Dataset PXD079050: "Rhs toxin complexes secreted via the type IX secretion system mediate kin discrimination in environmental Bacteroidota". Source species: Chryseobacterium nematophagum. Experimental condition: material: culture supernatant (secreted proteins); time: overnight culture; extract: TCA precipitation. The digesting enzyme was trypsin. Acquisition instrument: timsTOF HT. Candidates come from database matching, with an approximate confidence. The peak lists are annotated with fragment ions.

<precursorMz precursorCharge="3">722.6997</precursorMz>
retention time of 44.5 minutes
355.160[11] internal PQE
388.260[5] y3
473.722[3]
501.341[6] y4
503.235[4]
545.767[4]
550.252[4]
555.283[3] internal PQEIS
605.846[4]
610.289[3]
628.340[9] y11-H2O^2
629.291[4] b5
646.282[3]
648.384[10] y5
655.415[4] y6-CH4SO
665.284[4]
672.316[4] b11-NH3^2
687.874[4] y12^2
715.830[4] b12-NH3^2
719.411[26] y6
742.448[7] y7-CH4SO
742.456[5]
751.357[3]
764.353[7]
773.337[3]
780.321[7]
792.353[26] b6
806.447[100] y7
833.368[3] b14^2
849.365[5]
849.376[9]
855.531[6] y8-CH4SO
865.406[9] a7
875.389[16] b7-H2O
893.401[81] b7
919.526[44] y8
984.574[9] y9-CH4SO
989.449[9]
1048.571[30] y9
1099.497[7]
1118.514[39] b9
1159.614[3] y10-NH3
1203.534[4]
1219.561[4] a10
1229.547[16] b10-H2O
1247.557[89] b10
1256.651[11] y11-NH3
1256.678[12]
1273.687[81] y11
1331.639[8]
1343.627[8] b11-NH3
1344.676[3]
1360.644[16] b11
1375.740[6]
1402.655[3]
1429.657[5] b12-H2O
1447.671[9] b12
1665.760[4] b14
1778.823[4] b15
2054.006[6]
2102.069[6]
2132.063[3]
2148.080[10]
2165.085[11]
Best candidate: IDDREYTPQEISAM(+15.99)ILQK
Conf.: near certain, 99%
Could also be: none
Mass error: +4.5 ppm
Bond coverage: 10 of 17
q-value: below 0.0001
Protein: Chaperone protein DnaK (dnaK, A0A3M7LBM4)
Species: Chryseobacterium nematophagum
Observed mass: 2165.077 Da